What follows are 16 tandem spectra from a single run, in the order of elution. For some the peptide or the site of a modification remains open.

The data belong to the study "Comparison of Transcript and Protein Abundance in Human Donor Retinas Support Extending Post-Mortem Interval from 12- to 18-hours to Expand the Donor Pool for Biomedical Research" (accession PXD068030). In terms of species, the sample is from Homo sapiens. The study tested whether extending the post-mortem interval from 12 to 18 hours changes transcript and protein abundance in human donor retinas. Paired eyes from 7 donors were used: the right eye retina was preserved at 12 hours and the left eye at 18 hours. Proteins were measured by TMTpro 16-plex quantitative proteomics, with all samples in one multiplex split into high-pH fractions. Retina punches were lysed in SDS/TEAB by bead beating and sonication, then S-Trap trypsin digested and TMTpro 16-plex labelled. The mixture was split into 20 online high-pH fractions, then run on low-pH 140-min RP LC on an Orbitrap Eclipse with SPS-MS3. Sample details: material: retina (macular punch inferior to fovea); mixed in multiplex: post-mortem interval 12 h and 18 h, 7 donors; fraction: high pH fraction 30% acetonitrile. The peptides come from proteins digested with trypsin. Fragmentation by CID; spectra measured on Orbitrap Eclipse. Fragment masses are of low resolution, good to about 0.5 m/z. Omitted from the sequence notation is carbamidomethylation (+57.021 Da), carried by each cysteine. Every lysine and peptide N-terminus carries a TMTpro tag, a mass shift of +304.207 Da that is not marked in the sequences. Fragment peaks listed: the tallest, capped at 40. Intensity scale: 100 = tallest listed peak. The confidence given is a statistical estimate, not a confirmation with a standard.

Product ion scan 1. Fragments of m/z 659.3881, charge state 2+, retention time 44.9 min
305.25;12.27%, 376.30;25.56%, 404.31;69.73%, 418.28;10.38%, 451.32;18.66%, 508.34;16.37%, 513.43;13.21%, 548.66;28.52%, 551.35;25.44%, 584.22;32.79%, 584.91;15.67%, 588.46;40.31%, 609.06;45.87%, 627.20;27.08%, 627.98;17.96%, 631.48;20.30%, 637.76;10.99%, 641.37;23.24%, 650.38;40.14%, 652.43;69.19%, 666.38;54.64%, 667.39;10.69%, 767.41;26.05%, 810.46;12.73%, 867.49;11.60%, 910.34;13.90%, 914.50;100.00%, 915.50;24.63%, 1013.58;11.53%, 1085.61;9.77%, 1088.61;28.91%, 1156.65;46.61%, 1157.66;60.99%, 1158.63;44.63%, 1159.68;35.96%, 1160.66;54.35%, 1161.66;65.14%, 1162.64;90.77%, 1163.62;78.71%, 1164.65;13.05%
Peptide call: VFSGDGK [tentative, 60%]
Peak identities: 451.32 is y1, 508.34 is y2, 767.41 is y5, 914.50 is y6, 404.31 is b1, 551.35 is b2, 810.46 is b5, 867.49 is b6, 376.30 is a1, 650.38 is precursor-H2O++, 915.50 is y6 13C

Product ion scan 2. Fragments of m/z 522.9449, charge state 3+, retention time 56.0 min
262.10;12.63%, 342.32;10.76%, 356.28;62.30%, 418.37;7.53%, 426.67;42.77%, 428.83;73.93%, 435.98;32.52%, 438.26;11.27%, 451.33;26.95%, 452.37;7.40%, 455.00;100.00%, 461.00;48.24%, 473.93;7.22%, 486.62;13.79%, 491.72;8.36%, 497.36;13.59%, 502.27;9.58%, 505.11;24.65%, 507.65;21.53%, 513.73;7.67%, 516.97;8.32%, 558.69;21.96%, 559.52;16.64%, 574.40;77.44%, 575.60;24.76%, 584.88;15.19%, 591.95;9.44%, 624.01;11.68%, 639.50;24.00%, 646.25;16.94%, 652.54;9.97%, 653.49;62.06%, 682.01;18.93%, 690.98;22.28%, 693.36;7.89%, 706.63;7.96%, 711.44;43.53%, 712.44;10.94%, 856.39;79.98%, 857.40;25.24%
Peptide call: LGVHPLSCHGW [firm, 99%]
Calculated monoisotopic mass: 1565.8098 Da | Cleavages seen: 8 of 10
Peak identities: 262.10 is y2, 646.25 is y5, 856.39 is y7, 428.83 is y7++, 497.36 is y8++, 418.37 is b1, 574.40 is b3, 711.44 is b4, 356.28 is b4++, 505.11 is b7++, 584.88 is b8++, 653.49 is b9++, 435.98 is b9+++, 682.01 is b10++, 455.00 is b10+++, 693.36 is b4-H2O, 516.97 is precursor-H2O+++, 712.44 is b4 13C, 857.40 is y7 13C

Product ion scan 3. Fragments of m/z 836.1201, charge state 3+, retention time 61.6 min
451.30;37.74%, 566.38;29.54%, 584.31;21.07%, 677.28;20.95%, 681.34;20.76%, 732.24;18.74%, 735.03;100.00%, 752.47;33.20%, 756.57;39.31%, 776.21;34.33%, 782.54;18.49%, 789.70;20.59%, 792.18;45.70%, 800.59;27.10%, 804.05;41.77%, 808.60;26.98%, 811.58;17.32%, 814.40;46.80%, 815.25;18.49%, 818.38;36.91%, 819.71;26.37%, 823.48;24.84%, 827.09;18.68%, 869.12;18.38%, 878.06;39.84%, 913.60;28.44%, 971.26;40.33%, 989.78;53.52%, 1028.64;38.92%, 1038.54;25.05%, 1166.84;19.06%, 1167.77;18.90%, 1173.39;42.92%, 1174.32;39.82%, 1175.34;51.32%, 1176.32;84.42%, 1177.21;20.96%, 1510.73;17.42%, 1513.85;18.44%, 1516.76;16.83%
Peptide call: KLGEMWN(deam)NTAADDK [firm, 98%]
Calculated monoisotopic mass: 2505.3355 Da | Cleavages seen: 10 of 13
Peak identities: 451.30 is y1, 566.38 is y2, 681.34 is y3, 752.47 is y4, 823.48 is y5, 1038.54 is y7, 800.59 is y11++, 584.31 is b5++, 677.28 is b6++, 735.03 is b7++, 792.18 is b8++, 878.06 is b10++, 913.60 is b11++, 971.26 is b12++, 1028.64 is b13++, 869.12 is b10-H2O++

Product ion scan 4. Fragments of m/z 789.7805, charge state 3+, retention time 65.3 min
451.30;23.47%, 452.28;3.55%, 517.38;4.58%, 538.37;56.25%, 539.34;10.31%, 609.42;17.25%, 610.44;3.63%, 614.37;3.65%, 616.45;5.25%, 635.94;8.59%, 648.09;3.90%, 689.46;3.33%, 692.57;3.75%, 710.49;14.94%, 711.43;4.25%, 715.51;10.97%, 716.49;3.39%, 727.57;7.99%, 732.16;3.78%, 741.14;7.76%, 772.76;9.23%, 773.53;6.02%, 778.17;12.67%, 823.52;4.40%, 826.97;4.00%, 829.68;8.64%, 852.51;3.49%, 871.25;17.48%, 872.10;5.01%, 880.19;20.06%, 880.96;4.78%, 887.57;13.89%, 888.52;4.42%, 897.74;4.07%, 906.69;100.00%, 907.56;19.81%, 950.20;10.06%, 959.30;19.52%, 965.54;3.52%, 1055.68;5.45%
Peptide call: VIVVGN(deam)PANTNCLTASK [fair, 80%]
Peak identities: 451.30 is y1, 538.37 is y2, 609.42 is y3, 710.49 is y4, 823.52 is y5, 741.14 is y11++, 826.97 is y13++, 517.38 is b2, 616.45 is b3, 715.51 is b4, 887.57 is b6, 1055.68 is b8, 635.94 is b10++, 829.68 is b13++, 880.19 is b14++, 959.30 is b16++, 965.54 is y6-H2O, 871.25 is b14-H2O++, 906.69 is b15-H2O++, 950.20 is b16-H2O++, 452.28 is y1 13C, 539.34 is y2 13C, 610.44 is y3 13C, 711.43 is y4 13C, 716.49 is b4 13C, 888.52 is b6 13C

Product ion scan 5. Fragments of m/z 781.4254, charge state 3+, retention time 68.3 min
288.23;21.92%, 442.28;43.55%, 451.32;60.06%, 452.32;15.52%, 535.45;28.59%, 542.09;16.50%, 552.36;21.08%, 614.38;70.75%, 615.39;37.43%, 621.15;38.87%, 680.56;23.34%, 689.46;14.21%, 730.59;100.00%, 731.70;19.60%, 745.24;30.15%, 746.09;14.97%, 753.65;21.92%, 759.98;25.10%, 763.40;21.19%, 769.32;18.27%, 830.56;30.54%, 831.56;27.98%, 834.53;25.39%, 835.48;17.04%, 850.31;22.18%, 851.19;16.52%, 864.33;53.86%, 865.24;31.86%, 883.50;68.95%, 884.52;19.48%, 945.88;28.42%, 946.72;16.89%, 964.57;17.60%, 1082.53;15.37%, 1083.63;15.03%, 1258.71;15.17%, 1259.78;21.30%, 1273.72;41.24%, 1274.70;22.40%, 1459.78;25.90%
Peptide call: LLGTPTEEQWPSM(ox)TK [good, 85%]
Calculated monoisotopic mass: 2341.2485 Da | Cleavages seen: 5 of 14
Peak identities: 451.32 is y1, 552.36 is y2, 883.50 is y5, 442.28 is y5++, 689.46 is b4, 1273.72 is b9, 1459.78 is b10, 730.59 is b10++, 769.32 is y4-NH3, 535.45 is y6++ or y2-NH3, 452.32 is y1 13C, 884.52 is y5 13C, 1274.70 is b9 13C

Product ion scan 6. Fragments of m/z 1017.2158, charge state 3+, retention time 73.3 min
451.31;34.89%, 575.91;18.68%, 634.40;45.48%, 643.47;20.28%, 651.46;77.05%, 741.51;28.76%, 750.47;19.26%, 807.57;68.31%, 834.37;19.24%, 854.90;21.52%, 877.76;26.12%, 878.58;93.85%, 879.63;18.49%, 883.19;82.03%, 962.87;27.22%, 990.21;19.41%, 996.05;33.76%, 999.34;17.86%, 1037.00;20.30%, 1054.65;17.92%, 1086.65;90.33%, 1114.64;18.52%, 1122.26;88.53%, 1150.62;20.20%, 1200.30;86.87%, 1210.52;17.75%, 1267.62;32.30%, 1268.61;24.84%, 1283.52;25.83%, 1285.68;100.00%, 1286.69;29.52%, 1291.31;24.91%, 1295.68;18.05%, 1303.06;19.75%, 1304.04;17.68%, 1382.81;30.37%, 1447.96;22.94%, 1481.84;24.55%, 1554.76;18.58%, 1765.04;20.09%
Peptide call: VLGEHGDSSVPVWSGM(ox)NVAGVSLK [firm, 99%]
Calculated monoisotopic mass: 3048.6200 Da | Cleavages seen: 11 of 23
Peak identities: 451.31 is y1, 651.46 is y3, 750.47 is y4, 807.57 is y5, 878.58 is y6, 1295.68 is y10, 1382.81 is y11, 1765.04 is y14, 883.19 is y14++, 1267.62 is y22++, 1285.68 is b10, 643.47 is b10++, 1481.84 is b12, 741.51 is b12++, 1037.00 is b17++, 1086.65 is b18++, 1122.26 is b19++, 1150.62 is b20++, 1200.30 is b21++, 1291.31 is b23-H2O++, 634.40 is y3-NH3 or b10-H2O++, 834.37 is y13++ or b13++, 879.63 is y6 13C, 1286.69 is b10 13C

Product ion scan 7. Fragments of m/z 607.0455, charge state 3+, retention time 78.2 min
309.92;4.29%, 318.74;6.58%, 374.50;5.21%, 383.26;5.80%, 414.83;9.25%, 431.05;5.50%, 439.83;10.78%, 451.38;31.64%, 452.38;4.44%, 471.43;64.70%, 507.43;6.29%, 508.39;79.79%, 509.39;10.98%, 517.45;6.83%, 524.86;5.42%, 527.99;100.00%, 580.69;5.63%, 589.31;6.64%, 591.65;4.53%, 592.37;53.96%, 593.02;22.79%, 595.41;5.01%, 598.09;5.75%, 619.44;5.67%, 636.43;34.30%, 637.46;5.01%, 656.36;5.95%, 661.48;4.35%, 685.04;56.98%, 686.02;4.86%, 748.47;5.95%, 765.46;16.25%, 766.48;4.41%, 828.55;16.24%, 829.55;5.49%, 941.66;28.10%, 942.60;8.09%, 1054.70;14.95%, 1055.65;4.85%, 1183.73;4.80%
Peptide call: IVPN(deam)VLLEQGK [good, 95%]
Calculated monoisotopic mass: 1818.1112 Da | Cleavages seen: 7 of 10
Peak identities: 451.38 is y1, 508.39 is y2, 636.43 is y3, 318.74 is y3++, 765.46 is y4, 383.26 is y4++, 439.83 is y5++, 517.45 is b2, 828.55 is b5, 414.83 is b5++, 941.66 is b6, 471.43 is b6++, 1054.70 is b7, 527.99 is b7++, 1183.73 is b8, 592.37 is b8++, 656.36 is b9++, 685.04 is b10++, 619.44 is y3-NH3, 748.47 is y4-NH3, 452.38 is y1 13C, 509.39 is y2 13C, 637.46 is y3 13C, 766.48 is y4 13C, 829.55 is b5 13C, 942.60 is b6 13C, 1055.65 is b7 13C

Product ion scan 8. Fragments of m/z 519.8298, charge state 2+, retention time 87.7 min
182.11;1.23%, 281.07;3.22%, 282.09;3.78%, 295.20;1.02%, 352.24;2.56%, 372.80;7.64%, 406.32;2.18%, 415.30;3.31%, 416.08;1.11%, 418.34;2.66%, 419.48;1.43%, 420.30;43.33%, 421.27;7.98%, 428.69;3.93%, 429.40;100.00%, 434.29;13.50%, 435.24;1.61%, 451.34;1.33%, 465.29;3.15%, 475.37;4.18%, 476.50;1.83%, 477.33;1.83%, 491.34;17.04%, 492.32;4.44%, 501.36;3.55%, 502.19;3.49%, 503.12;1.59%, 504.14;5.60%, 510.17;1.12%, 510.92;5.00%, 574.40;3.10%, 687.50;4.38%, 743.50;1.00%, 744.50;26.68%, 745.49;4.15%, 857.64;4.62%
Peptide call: GLVLGIY [good, 85%]
Calculated monoisotopic mass: 1037.6446 Da | Cleavages seen: 5 of 6
Peak identities: 182.11 is y1, 295.20 is y2, 352.24 is y3, 465.29 is y4, 475.37 is b2, 574.40 is b3, 687.50 is b4, 744.50 is b5, 857.64 is b6, 510.92 is precursor-H2O++, 476.50 is b2 13C, 745.49 is b5 13C

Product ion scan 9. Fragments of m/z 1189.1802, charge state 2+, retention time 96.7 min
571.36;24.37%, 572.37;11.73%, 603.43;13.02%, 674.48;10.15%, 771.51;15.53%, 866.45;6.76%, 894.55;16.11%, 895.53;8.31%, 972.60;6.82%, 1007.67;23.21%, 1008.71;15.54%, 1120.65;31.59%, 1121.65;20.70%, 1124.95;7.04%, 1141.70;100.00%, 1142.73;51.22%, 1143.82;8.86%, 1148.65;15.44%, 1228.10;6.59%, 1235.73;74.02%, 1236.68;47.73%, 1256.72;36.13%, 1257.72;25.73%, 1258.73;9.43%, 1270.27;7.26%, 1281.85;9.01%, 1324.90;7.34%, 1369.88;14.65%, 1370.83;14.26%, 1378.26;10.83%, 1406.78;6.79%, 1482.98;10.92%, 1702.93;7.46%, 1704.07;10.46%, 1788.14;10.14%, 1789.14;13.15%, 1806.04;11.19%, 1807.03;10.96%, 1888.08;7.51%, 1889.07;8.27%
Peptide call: ALNAGYILN(deam)GLTVSIPGLER as its M+1 isotope [fair, 80%]
Peak identities: 571.36 is y5, 771.51 is y7, 1141.70 is y11, 1256.72 is y12, 1369.88 is y13, 1482.98 is y14, 1702.93 is y16, 1888.08 is y18, 603.43 is b3, 674.48 is b4, 894.55 is b6, 1007.67 is b7, 1120.65 is b8, 1235.73 is b9, 1806.04 is b15, 1788.14 is b15-H2O, 1789.14 is b15-NH3, 866.45 is a6, 572.37 is y5 13C, 895.53 is b6 13C, 1008.71 is b7 13C, 1121.65 is b8 13C, 1142.73 is y11 13C, 1236.68 is b9 13C, 1257.72 is y12 13C, 1370.83 is y13 13C, 1807.03 is b15 13C, 1889.07 is y18 13C

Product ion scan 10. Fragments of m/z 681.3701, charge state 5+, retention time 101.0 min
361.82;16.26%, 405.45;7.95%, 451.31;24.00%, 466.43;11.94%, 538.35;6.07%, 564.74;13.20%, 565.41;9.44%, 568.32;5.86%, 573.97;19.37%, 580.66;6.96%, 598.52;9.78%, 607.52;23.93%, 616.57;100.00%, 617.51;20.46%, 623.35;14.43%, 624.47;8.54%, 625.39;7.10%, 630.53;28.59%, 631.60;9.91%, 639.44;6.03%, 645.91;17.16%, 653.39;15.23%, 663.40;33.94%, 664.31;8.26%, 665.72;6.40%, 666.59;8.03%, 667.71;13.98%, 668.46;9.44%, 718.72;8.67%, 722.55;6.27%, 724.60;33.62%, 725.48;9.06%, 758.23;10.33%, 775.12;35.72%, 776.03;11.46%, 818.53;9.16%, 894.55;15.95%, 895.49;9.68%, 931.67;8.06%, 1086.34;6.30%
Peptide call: EAEALLQSMGLTPESPIVPPPMSPSSK as its M+1 isotope [good, 90%]
Calculated monoisotopic mass: 3400.8119 Da | Cleavages seen: 11 of 26
Peak identities: 451.31 is y1, 538.35 is y2, 361.82 is y4++, 405.45 is y5++, 616.57 is y9++, 665.72 is y10++, 818.53 is b5, 466.43 is b6++, 639.44 is b9++, 724.60 is b11++, 775.12 is b12++, 1086.34 is b18++, 931.67 is b15++ or b6

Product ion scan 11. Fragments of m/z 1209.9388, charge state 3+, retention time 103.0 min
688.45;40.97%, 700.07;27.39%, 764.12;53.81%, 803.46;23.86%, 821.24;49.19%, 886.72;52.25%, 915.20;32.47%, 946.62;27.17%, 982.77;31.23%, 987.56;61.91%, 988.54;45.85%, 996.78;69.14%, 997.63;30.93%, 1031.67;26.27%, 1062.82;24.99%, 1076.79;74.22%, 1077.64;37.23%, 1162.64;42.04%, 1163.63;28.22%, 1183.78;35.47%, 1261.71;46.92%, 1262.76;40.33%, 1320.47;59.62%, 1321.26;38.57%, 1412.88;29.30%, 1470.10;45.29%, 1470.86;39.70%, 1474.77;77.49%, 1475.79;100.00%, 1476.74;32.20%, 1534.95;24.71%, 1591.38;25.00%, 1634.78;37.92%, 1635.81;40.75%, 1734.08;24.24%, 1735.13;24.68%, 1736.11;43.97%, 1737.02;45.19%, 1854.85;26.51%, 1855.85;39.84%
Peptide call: SILTNISEVHQN(deam)MGYCPQFDAIDELLTGR as its M+1 isotope [tentative, 50%]; or SILTNISEVHQNMGYCPQFDAIDELLTGR as its M+2 isotope [speculative, 15%]; or SILTNISEVHQNMGYCPQ(deam)FDAIDELLTGR as its M+1 isotope [speculative, 10%]; or SILTNISEVHQ(deam)NMGYCPQFDAIDELLTGR as its M+1 isotope [speculative, 10%]
The 1 Da shift has two readings: isotope or deamidation.
Peak identities (top candidate): 688.45 is y6, 803.46 is y7, 987.56 is y9, 1474.77 is y13, 1634.78 is y14, 1854.85 is y16, 1183.78 is y20++, 946.62 is b6, 1162.64 is b8, 1261.71 is b9, 700.07 is b10++, 764.12 is b11++, 996.78 is b15++, 1076.79 is b16++, 1320.47 is b20++, 1412.88 is b22++, 1470.10 is b23++, 1534.95 is b24++, 1591.38 is b25++, 988.54 is y9 13C, 1163.63 is b8 13C, 1262.76 is b9 13C, 1635.81 is y14 13C

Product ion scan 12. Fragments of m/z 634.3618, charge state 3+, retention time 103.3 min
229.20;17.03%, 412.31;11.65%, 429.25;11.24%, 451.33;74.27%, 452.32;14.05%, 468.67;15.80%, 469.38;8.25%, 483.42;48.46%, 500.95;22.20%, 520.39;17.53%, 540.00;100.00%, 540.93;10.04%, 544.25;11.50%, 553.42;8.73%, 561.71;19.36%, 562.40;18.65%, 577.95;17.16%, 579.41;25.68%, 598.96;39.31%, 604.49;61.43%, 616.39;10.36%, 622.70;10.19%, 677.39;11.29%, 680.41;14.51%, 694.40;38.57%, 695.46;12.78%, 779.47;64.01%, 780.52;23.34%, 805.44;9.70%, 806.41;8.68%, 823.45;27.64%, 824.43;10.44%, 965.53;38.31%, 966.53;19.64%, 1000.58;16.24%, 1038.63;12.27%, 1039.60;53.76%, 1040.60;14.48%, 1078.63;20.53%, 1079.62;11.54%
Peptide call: N(deam)FIVWLEDQK [good, 95%]
Calculated monoisotopic mass: 1900.0591 Da | Cleavages seen: 7 of 9
Peak identities: 451.33 is y1, 579.41 is y2, 694.40 is y3, 823.45 is y4, 412.31 is y4++, 468.67 is y5++, 561.71 is y6++, 680.41 is b3, 779.47 is b4, 965.53 is b5, 483.42 is b5++, 1078.63 is b6, 540.00 is b6++, 604.49 is b7++, 677.39 is y3-NH3, 805.44 is y4-H2O, 452.32 is y1 13C, 695.46 is y3 13C, 780.52 is b4 13C, 824.43 is y4 13C, 966.53 is b5 13C, 1079.62 is b6 13C

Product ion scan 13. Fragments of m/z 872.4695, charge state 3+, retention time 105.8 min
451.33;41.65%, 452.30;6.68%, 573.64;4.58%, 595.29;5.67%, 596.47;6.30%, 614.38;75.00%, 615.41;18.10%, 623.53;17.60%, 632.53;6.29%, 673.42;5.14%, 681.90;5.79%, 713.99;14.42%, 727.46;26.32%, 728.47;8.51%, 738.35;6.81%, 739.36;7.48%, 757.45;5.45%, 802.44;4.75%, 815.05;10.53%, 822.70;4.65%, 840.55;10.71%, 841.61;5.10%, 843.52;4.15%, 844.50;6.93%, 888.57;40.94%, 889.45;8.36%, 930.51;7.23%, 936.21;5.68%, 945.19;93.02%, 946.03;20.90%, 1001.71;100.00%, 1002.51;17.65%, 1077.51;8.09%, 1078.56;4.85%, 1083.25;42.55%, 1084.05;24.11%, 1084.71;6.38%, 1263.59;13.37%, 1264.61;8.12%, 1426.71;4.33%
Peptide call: N(deam)GPVEGAFSVYSDFLLYK [good, 95%]
Calculated monoisotopic mass: 2614.3816 Da | Cleavages seen: 12 of 17
Peak identities: 451.33 is y1, 614.38 is y2, 727.46 is y3, 840.55 is y4, 595.29 is y7++, 843.52 is y11++, 673.42 is b4, 802.44 is b5, 930.51 is b7, 1077.51 is b8, 1263.59 is b10, 632.53 is b10++, 1426.71 is b11, 713.99 is b11++, 757.45 is b12++, 815.05 is b13++, 888.57 is b14++, 945.19 is b15++, 1001.71 is b16++, 1083.25 is b17++, 1084.71 is y6-H2O, 623.53 is b10-H2O++, 936.21 is b15-H2O++, 452.30 is y1 13C, 615.41 is y2 13C, 728.47 is y3 13C, 841.61 is y4 13C, 1078.56 is b8 13C, 1264.61 is b10 13C

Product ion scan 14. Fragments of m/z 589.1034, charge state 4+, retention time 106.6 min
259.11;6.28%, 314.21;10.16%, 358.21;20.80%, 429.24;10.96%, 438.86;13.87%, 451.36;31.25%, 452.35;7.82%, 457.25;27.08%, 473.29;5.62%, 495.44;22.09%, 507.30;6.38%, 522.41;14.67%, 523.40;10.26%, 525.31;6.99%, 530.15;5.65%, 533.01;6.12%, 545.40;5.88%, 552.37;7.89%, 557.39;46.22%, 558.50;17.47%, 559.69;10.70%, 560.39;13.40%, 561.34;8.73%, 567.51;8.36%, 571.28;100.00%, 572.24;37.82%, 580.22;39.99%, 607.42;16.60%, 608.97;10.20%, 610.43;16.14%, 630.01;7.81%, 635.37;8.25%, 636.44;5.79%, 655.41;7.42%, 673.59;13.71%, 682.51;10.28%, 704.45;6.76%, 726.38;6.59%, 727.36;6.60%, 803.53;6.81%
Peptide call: TVEELLETGLIQVATK as its M+1 isotope [tentative, 60%]
Peak identities: 451.36 is y1, 552.37 is y2, 567.51 is y8++, 682.51 is y10++, 438.86 is b5++, 495.44 is b6++, 610.43 is b8++, 704.45 is y4-H2O, 608.97 is y9-H2O++, 673.59 is y10-H2O++, 630.01 is b9-H2O++, 452.35 is y1 13C

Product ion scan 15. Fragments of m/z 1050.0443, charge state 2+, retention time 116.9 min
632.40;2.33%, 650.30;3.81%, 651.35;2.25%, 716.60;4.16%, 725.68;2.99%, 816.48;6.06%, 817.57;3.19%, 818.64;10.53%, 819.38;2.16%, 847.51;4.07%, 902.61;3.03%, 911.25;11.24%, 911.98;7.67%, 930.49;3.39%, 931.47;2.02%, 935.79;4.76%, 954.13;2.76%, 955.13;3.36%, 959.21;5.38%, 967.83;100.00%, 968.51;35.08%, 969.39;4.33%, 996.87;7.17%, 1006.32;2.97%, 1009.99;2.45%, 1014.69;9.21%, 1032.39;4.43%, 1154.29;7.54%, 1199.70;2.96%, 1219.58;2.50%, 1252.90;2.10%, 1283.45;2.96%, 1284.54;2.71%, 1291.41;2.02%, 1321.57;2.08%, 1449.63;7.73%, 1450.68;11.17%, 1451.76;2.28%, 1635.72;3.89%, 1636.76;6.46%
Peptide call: LLTALNECTEWGQIF [good, 90%]
Calculated monoisotopic mass: 2098.0730 Da | Cleavages seen: 6 of 14
Peak identities: 650.30 is y5, 1283.45 is y10, 632.40 is b3, 816.48 is b5, 930.49 is b6, 1219.58 is b8, 1635.72 is b11, 1450.68 is y12-NH3, 902.61 is a6, 817.57 is b5 13C, 931.47 is b6 13C, 1284.54 is y10 13C, 1451.76 is y12-NH3 13C

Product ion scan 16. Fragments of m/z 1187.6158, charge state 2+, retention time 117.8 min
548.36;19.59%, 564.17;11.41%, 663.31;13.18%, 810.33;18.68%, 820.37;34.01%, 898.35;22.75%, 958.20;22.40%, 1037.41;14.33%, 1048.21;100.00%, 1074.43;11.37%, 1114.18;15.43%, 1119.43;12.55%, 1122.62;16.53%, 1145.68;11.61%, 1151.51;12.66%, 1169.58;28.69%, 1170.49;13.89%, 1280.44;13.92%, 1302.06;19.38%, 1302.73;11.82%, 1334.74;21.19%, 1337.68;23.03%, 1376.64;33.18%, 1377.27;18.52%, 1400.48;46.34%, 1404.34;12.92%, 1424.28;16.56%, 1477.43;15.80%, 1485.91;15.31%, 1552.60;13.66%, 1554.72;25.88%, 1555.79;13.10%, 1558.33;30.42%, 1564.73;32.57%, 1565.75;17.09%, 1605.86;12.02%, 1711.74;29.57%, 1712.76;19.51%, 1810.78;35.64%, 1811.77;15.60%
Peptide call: VEGTEPTTAFNLFVGNLNF [good, 90%]
Calculated monoisotopic mass: 2373.2177 Da | Cleavages seen: 6 of 18
Peak identities: 564.17 is y5, 663.31 is y6, 810.33 is y7, 1037.41 is y9, 1554.72 is y14, 820.37 is b5, 1119.43 is b8, 1337.68 is b10, 1564.73 is b12, 1711.74 is b13, 1810.78 is b14, 1555.79 is y14 13C, 1565.75 is b12 13C, 1712.76 is b13 13C, 1811.77 is b14 13C